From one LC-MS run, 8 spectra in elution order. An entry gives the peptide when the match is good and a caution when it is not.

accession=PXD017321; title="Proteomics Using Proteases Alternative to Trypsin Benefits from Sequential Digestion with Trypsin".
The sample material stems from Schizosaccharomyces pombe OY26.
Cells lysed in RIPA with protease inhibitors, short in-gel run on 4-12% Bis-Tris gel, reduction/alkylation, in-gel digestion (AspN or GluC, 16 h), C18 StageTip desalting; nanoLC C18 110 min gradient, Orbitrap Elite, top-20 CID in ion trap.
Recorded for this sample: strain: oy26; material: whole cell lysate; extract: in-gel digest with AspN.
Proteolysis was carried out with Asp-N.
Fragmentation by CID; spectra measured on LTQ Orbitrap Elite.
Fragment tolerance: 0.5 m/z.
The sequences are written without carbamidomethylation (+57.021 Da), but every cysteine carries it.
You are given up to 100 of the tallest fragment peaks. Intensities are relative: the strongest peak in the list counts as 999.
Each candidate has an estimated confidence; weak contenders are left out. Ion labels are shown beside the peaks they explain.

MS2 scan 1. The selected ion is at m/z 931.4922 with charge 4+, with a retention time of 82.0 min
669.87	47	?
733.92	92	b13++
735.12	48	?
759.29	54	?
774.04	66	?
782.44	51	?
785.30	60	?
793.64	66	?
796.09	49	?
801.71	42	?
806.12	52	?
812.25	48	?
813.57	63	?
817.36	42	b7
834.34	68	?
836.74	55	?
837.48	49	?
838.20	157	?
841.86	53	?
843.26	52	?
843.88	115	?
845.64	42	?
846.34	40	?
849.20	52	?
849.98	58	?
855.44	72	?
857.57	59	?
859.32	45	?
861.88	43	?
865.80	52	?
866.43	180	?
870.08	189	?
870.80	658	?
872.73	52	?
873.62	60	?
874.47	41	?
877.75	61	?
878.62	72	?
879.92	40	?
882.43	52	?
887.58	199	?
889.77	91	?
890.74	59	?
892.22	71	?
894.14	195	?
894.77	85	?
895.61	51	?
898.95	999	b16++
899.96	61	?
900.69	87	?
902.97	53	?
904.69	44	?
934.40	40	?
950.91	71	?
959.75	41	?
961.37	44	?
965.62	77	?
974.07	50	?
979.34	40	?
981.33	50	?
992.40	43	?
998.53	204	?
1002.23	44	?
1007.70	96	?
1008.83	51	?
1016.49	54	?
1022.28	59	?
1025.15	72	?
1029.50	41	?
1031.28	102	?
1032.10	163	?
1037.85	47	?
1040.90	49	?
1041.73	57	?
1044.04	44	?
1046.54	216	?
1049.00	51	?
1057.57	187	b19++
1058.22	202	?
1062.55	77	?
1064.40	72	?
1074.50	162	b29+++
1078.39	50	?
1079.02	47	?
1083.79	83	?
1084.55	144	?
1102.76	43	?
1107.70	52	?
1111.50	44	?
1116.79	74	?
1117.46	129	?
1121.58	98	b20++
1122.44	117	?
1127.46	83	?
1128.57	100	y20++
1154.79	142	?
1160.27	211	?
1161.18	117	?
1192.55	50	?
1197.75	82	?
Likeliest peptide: DLITTCLGGRNHKCAVAFVKTGKPMHVVEQELL selected as M+1, 98%
Share of listed intensity explained: 18%
Cleavages seen: 6 of 32
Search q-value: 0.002
Protein: Glycerol-3-phosphate dehydrogenase [NAD(+)] 2 (gpd2, Q09845)
Taxon: Schizosaccharomyces pombe
Order taken from the database: D1-L7, G8-K13, C14-V16, A17-V19, T21-E29, Q30-L33

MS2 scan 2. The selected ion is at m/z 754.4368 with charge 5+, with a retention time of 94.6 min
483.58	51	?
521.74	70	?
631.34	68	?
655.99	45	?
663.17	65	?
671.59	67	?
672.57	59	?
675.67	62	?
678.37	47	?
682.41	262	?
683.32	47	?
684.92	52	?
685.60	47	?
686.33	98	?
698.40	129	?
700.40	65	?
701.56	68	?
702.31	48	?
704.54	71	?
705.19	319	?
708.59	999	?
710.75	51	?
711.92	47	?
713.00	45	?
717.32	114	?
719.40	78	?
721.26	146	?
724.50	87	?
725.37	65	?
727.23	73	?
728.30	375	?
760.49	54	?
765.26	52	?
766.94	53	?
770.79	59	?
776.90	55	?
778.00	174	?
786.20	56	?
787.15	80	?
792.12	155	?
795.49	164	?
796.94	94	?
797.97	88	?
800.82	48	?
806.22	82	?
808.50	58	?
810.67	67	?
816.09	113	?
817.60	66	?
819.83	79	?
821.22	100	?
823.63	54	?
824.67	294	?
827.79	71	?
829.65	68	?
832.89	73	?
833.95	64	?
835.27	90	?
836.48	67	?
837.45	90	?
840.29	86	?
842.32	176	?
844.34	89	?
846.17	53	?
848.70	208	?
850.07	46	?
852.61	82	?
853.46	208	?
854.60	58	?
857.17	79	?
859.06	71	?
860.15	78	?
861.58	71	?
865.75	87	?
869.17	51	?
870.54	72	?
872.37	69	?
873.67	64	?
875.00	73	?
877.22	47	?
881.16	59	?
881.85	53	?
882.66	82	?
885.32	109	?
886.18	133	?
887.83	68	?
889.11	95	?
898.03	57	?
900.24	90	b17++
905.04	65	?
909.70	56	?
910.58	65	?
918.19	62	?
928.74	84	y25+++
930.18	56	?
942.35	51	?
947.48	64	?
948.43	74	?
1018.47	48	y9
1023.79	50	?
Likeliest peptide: DDPKKQSKGSTVAVEEVVKKLLKLKESKSLINDL selected as M+1, 80%

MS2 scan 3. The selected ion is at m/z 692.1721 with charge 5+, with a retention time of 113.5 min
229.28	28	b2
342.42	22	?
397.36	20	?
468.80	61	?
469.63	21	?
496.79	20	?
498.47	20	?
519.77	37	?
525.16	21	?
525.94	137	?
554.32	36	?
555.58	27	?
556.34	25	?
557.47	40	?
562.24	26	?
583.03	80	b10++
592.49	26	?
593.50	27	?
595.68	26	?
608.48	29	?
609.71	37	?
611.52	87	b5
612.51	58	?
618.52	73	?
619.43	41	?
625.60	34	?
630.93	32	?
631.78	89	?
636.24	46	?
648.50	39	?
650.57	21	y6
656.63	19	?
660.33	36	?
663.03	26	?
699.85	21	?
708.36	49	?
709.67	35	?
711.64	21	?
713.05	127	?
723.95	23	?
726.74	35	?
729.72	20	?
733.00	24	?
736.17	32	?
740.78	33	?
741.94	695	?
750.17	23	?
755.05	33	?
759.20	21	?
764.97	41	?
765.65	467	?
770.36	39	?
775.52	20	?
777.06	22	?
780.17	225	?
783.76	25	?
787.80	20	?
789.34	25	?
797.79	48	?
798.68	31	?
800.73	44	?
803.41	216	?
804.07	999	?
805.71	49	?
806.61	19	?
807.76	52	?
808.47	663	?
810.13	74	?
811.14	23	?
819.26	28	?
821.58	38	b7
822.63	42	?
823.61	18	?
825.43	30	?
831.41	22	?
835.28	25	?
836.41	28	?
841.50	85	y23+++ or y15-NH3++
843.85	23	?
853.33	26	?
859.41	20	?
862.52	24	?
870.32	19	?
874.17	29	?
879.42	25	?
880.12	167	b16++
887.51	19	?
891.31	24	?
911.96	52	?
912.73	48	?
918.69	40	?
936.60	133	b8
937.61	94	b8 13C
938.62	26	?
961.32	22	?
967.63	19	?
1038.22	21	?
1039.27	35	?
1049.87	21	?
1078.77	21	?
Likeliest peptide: DLIRIPLDLDAFPAAHVN(+0.98)GCVLYNKGKIVYA, 70%; DLIRIPLDLDAFPAAHVNGCVLYN(+0.98)KGKIVYA, 15%
The site of the modification is ambiguous.
Protein: Uncharacterized hydrolase C25B8.12c (SPAC25B8.12c, Q9UTA6)
Taxon: Schizosaccharomyces pombe

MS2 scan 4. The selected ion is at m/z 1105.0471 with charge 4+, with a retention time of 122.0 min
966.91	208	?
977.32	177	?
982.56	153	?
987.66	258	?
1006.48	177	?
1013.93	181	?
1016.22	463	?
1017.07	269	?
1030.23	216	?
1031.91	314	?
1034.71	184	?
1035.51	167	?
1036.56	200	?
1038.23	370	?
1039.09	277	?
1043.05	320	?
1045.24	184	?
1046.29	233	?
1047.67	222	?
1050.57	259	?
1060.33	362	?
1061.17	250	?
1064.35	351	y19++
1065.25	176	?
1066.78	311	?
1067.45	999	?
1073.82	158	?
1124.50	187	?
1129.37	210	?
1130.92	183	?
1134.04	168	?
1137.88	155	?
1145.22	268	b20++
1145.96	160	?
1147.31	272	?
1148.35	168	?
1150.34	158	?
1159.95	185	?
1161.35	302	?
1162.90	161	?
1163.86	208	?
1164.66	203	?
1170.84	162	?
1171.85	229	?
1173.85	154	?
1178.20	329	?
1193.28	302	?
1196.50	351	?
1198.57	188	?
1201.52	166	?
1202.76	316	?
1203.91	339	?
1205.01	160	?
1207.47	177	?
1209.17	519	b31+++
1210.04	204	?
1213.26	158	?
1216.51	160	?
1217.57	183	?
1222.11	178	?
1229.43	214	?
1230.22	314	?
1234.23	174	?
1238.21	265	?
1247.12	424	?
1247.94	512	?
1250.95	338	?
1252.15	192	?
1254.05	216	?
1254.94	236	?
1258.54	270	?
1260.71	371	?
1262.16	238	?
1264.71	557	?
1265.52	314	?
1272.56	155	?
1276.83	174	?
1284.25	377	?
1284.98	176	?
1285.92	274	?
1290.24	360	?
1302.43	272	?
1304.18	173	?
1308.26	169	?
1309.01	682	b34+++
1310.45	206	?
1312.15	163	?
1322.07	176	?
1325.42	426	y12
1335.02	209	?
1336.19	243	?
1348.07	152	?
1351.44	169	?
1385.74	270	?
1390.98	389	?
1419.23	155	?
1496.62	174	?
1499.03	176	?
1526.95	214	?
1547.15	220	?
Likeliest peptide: DEGITSEDMKKKIDEIQQLSLKVFESVYKNQNQGNESSG selected as M+1, 80%

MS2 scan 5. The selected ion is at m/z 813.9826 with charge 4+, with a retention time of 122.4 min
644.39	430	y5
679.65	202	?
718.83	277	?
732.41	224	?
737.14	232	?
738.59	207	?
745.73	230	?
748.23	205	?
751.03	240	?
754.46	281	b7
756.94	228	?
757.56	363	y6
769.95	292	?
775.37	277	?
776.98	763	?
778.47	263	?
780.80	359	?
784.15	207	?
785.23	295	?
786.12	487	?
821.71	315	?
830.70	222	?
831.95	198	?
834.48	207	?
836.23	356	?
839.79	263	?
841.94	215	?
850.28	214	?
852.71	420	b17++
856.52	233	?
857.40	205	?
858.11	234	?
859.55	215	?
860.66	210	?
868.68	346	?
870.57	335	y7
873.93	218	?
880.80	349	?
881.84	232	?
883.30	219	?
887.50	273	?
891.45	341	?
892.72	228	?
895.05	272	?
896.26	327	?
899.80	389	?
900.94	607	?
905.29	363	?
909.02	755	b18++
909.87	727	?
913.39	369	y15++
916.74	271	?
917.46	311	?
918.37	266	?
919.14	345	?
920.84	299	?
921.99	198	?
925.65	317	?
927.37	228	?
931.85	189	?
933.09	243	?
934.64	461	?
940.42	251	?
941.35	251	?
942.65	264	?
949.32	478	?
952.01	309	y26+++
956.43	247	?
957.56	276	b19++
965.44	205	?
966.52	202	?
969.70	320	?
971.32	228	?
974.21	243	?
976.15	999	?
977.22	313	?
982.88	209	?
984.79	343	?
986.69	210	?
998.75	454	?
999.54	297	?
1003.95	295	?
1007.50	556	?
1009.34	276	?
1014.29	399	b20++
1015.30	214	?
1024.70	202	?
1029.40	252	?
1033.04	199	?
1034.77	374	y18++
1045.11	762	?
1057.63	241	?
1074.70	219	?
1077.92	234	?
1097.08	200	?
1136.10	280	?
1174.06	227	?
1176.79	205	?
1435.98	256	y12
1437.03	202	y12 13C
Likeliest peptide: DLVAQARTGSGKTAAYLIPILELLLKQKQI selected as M+1, 99%
Share of listed intensity explained: 16%
Cleavages seen: 11 of 29
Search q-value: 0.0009
Protein: ATP-dependent RNA helicase dbp9 (dbp9, O60080)
Taxon: Schizosaccharomyces pombe
Order taken from the database: D1-A4, Q5-R7, T8-K12, T13-A15, Y16-L17, L21-L23, K26-I30

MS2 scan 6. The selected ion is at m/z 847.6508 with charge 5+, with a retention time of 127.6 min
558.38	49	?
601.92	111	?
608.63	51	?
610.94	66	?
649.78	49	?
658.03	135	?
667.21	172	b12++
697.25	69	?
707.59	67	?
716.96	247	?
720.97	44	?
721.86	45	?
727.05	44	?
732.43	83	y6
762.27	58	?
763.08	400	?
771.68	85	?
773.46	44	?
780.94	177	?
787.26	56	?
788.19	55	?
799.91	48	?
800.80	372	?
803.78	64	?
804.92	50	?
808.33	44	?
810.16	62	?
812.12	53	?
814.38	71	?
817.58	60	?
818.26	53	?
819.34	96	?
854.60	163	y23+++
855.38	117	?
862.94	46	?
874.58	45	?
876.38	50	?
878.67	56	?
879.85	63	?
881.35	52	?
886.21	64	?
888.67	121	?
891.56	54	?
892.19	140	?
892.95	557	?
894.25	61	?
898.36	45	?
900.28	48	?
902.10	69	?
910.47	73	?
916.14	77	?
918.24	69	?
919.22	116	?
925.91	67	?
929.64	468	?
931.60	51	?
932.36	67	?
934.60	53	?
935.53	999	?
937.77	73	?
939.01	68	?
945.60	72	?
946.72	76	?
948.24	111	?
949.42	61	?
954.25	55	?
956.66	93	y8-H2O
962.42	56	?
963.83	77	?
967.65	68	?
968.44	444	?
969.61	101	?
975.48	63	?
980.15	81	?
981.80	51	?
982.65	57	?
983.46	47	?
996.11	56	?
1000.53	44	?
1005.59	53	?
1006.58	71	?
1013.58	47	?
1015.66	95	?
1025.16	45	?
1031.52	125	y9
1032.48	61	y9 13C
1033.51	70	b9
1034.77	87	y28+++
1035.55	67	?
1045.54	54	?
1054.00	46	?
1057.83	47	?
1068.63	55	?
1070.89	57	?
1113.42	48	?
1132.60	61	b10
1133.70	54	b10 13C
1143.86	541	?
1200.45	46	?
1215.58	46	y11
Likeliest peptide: SPSLFRSEEVSLVQLYLPTESARPIMSALGELSTIHFK selected as M+1, 20%; SPSLFRSEEVSLVQ(+0.98)LYLPTESARPIMSALGELSTIHFK, 10%

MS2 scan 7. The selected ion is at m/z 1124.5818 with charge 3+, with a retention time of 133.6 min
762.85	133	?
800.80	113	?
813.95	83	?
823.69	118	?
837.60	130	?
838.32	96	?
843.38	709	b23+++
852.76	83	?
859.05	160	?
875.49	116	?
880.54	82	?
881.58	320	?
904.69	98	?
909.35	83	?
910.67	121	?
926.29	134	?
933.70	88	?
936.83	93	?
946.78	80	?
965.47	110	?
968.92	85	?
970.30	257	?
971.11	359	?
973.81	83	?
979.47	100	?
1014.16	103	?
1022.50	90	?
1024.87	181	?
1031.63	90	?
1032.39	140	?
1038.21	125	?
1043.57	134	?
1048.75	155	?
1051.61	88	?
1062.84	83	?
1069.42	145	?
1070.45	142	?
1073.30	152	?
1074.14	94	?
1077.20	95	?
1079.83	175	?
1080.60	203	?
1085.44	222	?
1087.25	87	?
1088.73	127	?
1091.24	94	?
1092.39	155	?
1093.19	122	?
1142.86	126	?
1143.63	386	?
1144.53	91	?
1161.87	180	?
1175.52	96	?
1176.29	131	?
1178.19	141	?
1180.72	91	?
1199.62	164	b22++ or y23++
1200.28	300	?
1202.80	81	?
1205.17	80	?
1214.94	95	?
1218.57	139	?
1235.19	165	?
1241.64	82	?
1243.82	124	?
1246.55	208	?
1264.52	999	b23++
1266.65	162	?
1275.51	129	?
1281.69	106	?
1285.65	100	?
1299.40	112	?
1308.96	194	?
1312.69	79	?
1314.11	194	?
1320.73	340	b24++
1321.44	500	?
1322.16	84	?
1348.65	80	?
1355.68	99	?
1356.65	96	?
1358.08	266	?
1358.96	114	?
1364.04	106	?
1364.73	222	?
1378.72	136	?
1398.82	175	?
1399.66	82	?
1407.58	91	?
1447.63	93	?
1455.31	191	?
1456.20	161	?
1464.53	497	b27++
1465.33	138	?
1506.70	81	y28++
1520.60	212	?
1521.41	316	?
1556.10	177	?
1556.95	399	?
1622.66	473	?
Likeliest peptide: DRSLVESWVETASALAGNHNFLELSSLLAQL selected as M+1, 85%
Share of listed intensity explained: 17%
Cleavages seen: 4 of 30
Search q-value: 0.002
Protein: Probable glutamate--tRNA ligase, cytoplasmic (gus1, O13775)
Taxon: Schizosaccharomyces pombe
Order taken from the database: D1-S3, L4-E23, S25-L27, L28-L31

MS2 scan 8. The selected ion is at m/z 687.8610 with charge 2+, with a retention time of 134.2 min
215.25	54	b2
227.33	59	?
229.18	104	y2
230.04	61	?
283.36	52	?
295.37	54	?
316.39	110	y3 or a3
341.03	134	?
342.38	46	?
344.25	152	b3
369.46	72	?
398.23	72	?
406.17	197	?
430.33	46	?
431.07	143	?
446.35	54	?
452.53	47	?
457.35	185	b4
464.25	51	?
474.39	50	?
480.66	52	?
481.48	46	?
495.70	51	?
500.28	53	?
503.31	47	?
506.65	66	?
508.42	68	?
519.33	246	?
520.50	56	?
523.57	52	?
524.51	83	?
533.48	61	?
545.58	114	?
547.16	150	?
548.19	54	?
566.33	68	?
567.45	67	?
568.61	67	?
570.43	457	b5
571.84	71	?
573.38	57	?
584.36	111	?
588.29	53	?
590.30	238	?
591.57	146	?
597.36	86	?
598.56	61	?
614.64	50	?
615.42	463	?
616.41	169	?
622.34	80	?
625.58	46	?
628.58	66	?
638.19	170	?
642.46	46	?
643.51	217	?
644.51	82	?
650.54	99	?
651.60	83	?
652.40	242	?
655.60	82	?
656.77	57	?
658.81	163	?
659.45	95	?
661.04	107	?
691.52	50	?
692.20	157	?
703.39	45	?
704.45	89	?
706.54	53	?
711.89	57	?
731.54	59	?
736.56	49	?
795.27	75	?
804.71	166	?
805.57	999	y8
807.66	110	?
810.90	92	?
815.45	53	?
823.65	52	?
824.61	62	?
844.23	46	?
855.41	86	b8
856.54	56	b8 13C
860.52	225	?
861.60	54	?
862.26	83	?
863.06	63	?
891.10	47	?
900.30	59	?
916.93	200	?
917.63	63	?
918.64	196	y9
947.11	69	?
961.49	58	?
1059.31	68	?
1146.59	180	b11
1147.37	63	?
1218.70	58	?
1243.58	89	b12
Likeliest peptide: DVELILN(+0.98)GGFSPL, 98%
Share of listed intensity explained: 25%
Cleavages seen: 7 of 12
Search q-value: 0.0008
Protein: Sulfate adenylyltransferase (sua1, P78937)
Taxon: Schizosaccharomyces pombe
Order taken from the database: D1-V2, L6-G8, G9-S11